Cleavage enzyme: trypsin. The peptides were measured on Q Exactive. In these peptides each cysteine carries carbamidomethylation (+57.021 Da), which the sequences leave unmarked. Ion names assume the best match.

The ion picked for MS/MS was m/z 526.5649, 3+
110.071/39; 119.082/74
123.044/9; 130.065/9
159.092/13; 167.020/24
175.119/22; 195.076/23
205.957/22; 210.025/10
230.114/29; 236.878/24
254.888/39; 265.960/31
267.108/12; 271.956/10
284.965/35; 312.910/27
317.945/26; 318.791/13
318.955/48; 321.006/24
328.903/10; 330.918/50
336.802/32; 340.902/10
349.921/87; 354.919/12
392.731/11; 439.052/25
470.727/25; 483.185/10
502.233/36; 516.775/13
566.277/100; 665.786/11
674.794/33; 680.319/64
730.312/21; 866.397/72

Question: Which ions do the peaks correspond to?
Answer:
175.119: y_1
566.277: y_4
680.319: y_5
866.397: y_6
502.233: y_7^2+
674.794: y_10^2+
230.114: b_2
665.786: y_10-H2O^2+
730.312: y_11-NH3^2+
483.185: int(TDEH)
110.071: imm H
159.092: imm W

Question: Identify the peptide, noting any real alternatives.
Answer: TQTDEHWNPYMR
Est. probability: 99%